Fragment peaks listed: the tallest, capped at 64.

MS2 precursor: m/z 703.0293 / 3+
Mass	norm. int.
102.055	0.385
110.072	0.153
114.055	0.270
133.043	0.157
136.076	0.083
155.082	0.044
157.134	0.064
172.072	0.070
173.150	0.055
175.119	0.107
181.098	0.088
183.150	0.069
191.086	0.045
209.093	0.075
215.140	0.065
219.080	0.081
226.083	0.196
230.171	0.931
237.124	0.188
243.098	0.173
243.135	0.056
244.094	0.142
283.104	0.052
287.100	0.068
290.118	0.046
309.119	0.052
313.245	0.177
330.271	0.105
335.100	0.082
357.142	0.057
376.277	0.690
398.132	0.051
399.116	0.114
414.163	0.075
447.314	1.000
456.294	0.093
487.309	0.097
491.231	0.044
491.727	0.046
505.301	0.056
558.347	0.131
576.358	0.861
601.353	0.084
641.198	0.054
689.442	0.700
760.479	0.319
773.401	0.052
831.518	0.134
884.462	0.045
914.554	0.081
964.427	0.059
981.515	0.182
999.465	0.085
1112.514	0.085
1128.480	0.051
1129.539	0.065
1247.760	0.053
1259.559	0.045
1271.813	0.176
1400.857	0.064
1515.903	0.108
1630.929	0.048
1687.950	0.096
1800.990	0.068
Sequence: [Acetyl]-AENGDNEK[TMT6plex]M[Oxidation]AALEAK[TMT6plex]
P(correct): 99%
Mods: acetylation on the N-terminus, a TMT 6/10/11-plex tag on K8, oxidation on M9 and a TMT 6/10/11-plex tag on K15; Theoretical neutral mass: 2106.0669 Da; Matched intensity: 72%; Bond coverage: 11 of 14; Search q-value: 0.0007; Protein: Lupus La protein (SSB, P05455); Position in protein: 2-16; Neutral mass: 2106.066 Da; Stretches of unproven order: D5-K8
Fragment ions: y1 = 376.277, y2 = 447.314, y3 = 576.358, y4 = 689.442, y5 = 760.479, y6 = 831.518, b1 = 114.055, b2 = 243.098, b3 = 357.142, b4 = 414.163, b8 = 1129.539, y3-H2O = 558.347, y7-CH4SO = 914.554, y8-CH4SO = 1271.813, y9-CH4SO = 1400.857, y13-CH4SO = 1800.990, b8-NH3 = 1112.514, internal NG = 172.072, internal M[Oxidation]A-CO = 191.086, internal LE-CO = 215.140, internal M[Oxidation]A = 219.080, internal EN-H2O = 226.083, internal LE = 243.135, internal EN = 244.094, internal NGD = 287.100, internal M[Oxidation]AA = 290.118, internal EK[TMT6plex] = 487.309, internal K[TMT6plex]M[Oxidation] = 505.301, internal NEK[TMT6plex] = 601.353, imm. E = 102.055, intact tag = 230.171

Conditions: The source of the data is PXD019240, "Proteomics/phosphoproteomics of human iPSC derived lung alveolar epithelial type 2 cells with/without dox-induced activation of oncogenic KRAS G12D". The sample is from Homo sapiens. Experimental condition: strain: iPSC line with NKX2-1 GFP and SFTPC tdTomato reporters; material: iPSC-derived alveolar epithelial type 2 cells; genotype: doxycycline-inducible KRAS G12D in AAVS1; extract: whole proteome; tmt mix: doxycycline vs vehicle. Protease used: trypsin. MS instrument: Q Exactive HF-X. Fragments with a clear isotope pattern were recalculated as singly charged ions.